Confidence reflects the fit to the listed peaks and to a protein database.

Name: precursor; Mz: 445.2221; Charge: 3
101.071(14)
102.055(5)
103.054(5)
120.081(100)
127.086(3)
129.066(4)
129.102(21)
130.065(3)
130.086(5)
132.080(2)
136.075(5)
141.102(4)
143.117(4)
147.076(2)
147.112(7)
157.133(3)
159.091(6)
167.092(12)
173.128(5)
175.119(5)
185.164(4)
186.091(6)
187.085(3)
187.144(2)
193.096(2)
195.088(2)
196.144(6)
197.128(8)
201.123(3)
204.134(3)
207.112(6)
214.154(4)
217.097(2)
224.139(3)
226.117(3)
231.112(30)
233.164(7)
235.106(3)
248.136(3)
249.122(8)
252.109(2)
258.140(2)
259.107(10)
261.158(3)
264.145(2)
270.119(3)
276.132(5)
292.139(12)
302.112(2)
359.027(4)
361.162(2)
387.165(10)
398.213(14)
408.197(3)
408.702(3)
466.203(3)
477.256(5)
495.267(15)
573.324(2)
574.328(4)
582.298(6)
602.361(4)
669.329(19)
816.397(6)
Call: EFQLFSSPH(cam)GK 0.75
Observed mass: 1332.644 Da
Annotated peaks:
y1+ +K	147.112
y2+ +G	204.134
y3+ +H(cam)	398.213
y4+ +P	495.267
y4++	248.136
y5+ +S	582.298
y6+ +S	669.329
y7+ +F	816.397
y7++	408.702
y1-H2O+	129.102
y1-NH3+	130.086
y4-H2O+	477.256
b2-H2O+	259.107
b3-H2O+	387.165
a1+	102.055
a2+	249.122
internal FS-CO	207.112
internal FS-H2O	217.097
internal LF-CO	233.164
internal FS	235.106
internal H(cam)G	252.109
internal LF	261.158
internal PH(cam)-CO	264.145
internal FQ	276.132
internal PH(cam)	292.139
internal SSPH(cam)	466.203
imm(Q)	101.071
imm(F)	120.081

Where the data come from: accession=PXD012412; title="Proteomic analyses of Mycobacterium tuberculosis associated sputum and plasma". Species in the dataset: Mycobacterium tuberculosis and Homo sapiens. Experimental condition: extract: FASP tryptic digest. Digestion enzyme: trypsin. Spectra were recorded on Q Exactive using HCD fragmentation.